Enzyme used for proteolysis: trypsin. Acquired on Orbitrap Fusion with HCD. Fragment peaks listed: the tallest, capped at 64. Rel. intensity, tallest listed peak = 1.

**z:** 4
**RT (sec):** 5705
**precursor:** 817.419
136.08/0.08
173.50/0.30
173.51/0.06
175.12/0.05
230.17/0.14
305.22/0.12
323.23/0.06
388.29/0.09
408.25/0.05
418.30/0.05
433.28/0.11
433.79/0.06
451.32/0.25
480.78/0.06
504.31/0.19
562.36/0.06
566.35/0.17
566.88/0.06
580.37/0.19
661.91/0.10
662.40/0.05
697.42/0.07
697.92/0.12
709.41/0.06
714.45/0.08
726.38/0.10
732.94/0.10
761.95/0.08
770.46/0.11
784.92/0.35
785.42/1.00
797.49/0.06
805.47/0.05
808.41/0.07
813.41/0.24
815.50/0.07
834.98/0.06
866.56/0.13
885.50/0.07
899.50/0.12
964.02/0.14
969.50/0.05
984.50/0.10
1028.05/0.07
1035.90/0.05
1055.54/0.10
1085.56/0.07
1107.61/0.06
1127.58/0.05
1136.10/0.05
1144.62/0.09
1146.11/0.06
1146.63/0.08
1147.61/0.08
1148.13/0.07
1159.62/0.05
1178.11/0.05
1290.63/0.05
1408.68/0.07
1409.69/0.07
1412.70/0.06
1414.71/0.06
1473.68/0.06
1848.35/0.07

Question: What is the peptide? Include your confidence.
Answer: (+304.21)-QAPLTYEK(+304.21)EEEQDQGVSC(+57.02)DK(+304.21)
Confidence in the match: almost certain, 99%

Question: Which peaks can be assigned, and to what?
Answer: 451.32 [y1]; 813.41 [y4]; 504.31 [b2]; 566.35 [y2]; 964.02 [b11^2+]; 899.50 [b10^2+]; 305.22 [whole tag]; 770.46 [b8^2+]; 433.28 [b1]; 726.38 [y3]; 714.45 [b4]; 761.95 [b8-NH3^2+]; 136.08 [imm. Y]; 1028.05 [b12^2+]; 815.50 [b5]; 697.42 [b4-NH3]; 1085.56 [b13^2+]; 1408.68 [b19^2+]; 834.98 [b9^2+]; 1107.61 [b7]; 797.49 [b5-H2O]; 969.50 [y6]; 1178.11 [b15^2+]

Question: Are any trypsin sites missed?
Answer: The enzyme failed to cut after K8, giving a count of 1.

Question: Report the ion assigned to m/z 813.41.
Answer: That peak, m/z 813.41, is y4: the last 4 residues (SCDK), charge 1+.

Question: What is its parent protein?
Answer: AT-rich interactive domain-containing protein 1A (Arid1a, A2BH40), residues 2024 to 2043.